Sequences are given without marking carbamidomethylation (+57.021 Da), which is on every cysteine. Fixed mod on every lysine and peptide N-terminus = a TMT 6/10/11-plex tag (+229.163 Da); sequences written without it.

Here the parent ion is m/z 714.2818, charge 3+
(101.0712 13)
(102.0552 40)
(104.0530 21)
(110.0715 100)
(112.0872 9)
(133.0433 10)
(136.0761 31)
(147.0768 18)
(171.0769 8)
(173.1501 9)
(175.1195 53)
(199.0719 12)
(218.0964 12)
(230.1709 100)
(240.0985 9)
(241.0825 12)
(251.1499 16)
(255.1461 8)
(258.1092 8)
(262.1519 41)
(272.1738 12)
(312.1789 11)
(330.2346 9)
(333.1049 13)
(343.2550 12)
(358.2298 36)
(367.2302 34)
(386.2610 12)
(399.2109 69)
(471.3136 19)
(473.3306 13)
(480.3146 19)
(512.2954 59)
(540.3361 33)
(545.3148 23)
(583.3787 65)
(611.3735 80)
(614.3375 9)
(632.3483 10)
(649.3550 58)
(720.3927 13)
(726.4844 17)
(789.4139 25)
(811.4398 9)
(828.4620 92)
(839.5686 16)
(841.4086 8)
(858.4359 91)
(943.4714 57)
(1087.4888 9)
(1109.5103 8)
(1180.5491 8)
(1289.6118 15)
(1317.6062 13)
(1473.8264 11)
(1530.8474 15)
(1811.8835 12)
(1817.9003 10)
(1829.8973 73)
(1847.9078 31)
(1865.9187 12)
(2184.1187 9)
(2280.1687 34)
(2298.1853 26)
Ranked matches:
* QLS[+79.9663]AMSCS[+79.9663]S[+79.9663]AHLHSR [50%]
* QLS[+79.9663]AMS[+79.9663]CSS[+79.9663]AHLHSR [40%]
Observed mass: 2139.824 Da
Explained peaks (top candidate):
101.0712  imm(Q)
104.0530  imm(M)
110.0715  imm(H)
112.0872  imm(R-NH3)
133.0433  imm(C(cam))
175.1195  y1
230.1709  tag ion
262.1519  y2
330.2346  a1
358.2298  b1
399.2109  y3
471.3136  b2
512.2954  y4
540.3361  b3-H3PO4
611.3735  b4-H3PO4
649.3550  y5
720.3927  y6
789.4139  y7-H3PO4

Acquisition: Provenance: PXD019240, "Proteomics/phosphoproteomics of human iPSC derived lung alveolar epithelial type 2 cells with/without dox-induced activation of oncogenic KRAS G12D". Sample: Homo sapiens. Conditions of this sample: strain: iPSC line with NKX2-1 GFP and SFTPC tdTomato reporters; material: iPSC-derived alveolar epithelial type 2 cells; genotype: doxycycline-inducible KRAS G12D in AAVS1; extract: phosphopeptide enrichment; tmt mix: doxycycline vs vehicle. Digestion enzyme: trypsin. The instrument used was Q Exactive HF-X. The software merged each recognised isotope cluster into one peak at charge 1.